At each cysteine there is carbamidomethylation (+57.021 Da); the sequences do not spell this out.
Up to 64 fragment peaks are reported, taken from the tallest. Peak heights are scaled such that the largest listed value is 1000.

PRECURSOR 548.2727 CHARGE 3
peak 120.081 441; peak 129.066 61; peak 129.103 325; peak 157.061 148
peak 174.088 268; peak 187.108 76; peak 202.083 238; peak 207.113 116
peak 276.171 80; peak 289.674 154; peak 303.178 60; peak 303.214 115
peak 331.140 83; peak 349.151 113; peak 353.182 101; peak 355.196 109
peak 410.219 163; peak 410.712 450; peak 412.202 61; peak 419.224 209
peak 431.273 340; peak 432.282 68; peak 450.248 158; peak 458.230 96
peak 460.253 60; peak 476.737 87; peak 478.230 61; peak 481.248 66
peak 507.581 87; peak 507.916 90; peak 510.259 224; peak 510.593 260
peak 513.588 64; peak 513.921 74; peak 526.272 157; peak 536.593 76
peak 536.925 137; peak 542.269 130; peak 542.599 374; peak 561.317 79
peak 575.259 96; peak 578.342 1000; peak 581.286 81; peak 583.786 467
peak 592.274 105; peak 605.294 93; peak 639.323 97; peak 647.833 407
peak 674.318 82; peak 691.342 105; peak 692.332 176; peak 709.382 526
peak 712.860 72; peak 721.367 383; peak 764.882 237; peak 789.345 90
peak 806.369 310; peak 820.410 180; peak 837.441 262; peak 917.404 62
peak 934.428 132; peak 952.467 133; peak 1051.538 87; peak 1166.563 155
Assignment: NSFKDVDQMFQRK
ID confidence: 0.99
PTMs: none
Formula: C71H111N21O22S
Calculated monoisotopic mass: 1641.7933 Da
Explained intensity: 81%
From protein: Guanylate-binding protein 2 (GBP2, P32456)
Residues: 369-381
Taxon: Homo sapiens
Precursor neutral mass: 1641.796 Da
Order not fixed by the main ion series: R12-K13
Peak labels: [(303.214, "y2"), (431.273, "y3"), (578.342, "y4"), (289.674, "y4^2"), (709.382, "y5"), (355.196, "y5^2"), (837.441, "y6"), (419.224, "y6^2"), (952.467, "y7"), (476.737, "y7^2"), (1051.538, "y8"), (526.272, "y8^2"), (1166.563, "y9"), (583.786, "y9^2"), (647.833, "y10^2"), (721.367, "y11^2"), (481.248, "y11^3"), (764.882, "y12^2"), (510.259, "y12^3"), (202.083, "b2"), (349.151, "b3"), (592.274, "b5"), (691.342, "b6"), (806.369, "b7"), (934.428, "b8"), (129.103, "y1-18"), (561.317, "y4-17"), (820.410, "y6-17"), (410.712, "y6-17^2"), (639.323, "y10-17^2"), (712.860, "y11-17^2"), (331.140, "b3-18"), (674.318, "b6-17"), (789.345, "b7-17"), (917.404, "b8-17"), (174.088, "a2"), (542.269, "p-18^3"), (542.599, "p-17^3"), (276.171, "internal FK"), (478.230, "internal SFKD"), (120.081, "immonium F"), (510.593, "y12^3 M+1")]

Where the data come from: Derived from Homo sapiens. Protein cleavage by trypsin. MS/MS fragmentation: HCD.